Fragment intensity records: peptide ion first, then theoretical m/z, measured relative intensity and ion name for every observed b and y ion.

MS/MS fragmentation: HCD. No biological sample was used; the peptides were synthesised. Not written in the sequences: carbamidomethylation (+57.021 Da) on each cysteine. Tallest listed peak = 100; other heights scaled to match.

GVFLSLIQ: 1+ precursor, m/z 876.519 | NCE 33
147.076 46 y1
157.097 7 b2
260.160 41 y2
304.166 100 b3
373.245 5 y3
417.250 27 b4
460.277 4 y4
504.282 47 b5
617.366 35 b6
730.450 6 b7

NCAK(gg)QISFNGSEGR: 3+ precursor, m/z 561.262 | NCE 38
175.119 19 y1
232.140 40 y2
275.081 48 b2
294.632 4 b4^2+
346.118 18 b3
361.183 11 y3
448.215 17 y4
505.237 77 y5
588.256 7 b4
619.279 100 y6
716.314 8 b5
766.348 72 y7
853.380 89 y8
966.464 28 y9
1094.522 15 y10

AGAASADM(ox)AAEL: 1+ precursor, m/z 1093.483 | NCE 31
200.103 32 b3
271.140 32 b4
358.172 38 b5
429.209 20 b6
544.236 79 b7
550.254 17 y5
691.272 79 b8
762.309 100 b9
833.346 52 b10
962.388 37 b11

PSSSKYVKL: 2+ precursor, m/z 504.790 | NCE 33
132.102 38 y1
185.092 48 b2
260.197 64 y2
359.156 12 b4
439.243 39 b8^2+
456.263 17 y8^2+
487.251 19 b5
650.314 21 b6
737.456 18 y6
749.383 59 b7
824.488 47 y7
911.520 100 y8

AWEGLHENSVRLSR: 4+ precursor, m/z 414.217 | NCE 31
175.119 10 y1
258.124 22 b2
262.151 4 y2
315.706 2 y5^2+
359.222 6 y6^2+
366.532 100 y9^3+
375.235 6 y3
404.227 12 y10^3+
416.243 37 y7^2+
423.234 41 y11^3+
466.248 39 y12^3+
480.765 96 y8^2+
528.274 12 y13^3+
549.294 84 y9^2+
605.836 10 y10^2+
634.347 49 y11^2+
698.868 22 y12^2+

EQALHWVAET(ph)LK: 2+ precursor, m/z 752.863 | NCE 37
147.113 76 y1
258.108 100 b2
260.197 42 y2
329.146 86 b3
383.188 6 b6^2+
442.230 13 b4
579.289 58 b5
641.291 9 y5
740.359 9 y6
765.368 51 b6
864.436 36 b7
926.438 11 y7
935.473 28 b8
1063.497 7 y8
1064.516 15 b9

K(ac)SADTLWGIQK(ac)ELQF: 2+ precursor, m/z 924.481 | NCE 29
166.086 24 y1
258.145 31 b2
294.145 100 y2
329.182 30 b3
407.229 31 y3
444.209 72 b4
545.257 25 b5
652.356 10 y10^2+
656.848 55 b11^2+
658.341 69 b6
706.377 29 y5
721.370 7 b12^2+
834.436 25 y6
844.420 85 b7
901.441 45 b8
1014.525 54 b9
1142.584 37 b10
1190.620 21 y9
1312.690 6 b11
1441.732 19 b12

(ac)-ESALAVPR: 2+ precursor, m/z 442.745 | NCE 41
175.119 56 y1
259.092 18 b2
272.172 34 y2
330.130 11 b3
371.240 19 y3
442.277 100 y4
555.361 36 y5
626.398 7 y6